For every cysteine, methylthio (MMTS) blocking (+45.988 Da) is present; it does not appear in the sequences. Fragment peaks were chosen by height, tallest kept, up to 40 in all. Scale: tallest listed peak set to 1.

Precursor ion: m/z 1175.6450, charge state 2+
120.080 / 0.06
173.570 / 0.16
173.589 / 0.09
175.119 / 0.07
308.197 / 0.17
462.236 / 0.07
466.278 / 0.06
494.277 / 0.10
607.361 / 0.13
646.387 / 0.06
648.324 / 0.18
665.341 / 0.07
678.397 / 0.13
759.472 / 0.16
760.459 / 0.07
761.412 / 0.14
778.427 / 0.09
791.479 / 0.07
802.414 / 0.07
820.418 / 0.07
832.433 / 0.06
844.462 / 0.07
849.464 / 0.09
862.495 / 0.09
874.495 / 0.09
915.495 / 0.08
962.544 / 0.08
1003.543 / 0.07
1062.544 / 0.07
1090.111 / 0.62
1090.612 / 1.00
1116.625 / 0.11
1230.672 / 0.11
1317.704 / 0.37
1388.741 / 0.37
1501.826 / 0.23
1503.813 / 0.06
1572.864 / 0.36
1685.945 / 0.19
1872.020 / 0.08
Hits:
  GNPPLWLALASNLEDIASTLVR (very strong, 99%)
Elemental formula: C106H172N28O32
Monoisotopic mass: 2349.2692 Da
Precursor mass error: +2.6 ppm
Bonds covered: 14 of 21
Organism: Mus musculus
Residues the ladder does not order: G1-N2, P3-L5, A17-V21
Interpreted peaks:
y1: 175.12
int PPL: 308.20
b5-NH3: 462.24
int PPLW: 494.28
int PPLWL: 607.36
y6: 646.39
b6: 665.34
int PPLWLA: 678.40
y7: 759.47
b7: 778.43
b8-NH3: 832.43
b8: 849.46
y8: 874.50
b9: 962.54
y9: 1003.54
y20²⁺: 1090.11
y20²⁺ isotope: 1090.61
y10: 1116.63
y11: 1230.67
y12: 1317.70
y13: 1388.74
y14: 1501.83
y15: 1572.86
y16: 1685.95
y17: 1872.02

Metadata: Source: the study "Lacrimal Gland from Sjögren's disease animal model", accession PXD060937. The sample analysed here came from Mus musculus. Lacrimal glands lysed in 8 M urea buffer, sonicated; 200 µg protein digested with trypsin/Lys-C on S-Trap; nanoLC (C18, 120 min gradient) on Orbitrap Fusion, DDA top-20 HCD, label-free quantitation. Recorded for this sample: material: lacrimal gland; strain: NOR/LtJ (NOD-derived); health: Sjögren's disease model (dry eye); time: 38 weeks of age; extract: urea lysate, S-Trap tryptic digest. The sample was digested using trypsin. Acquisition: HCD on Orbitrap Fusion ETD.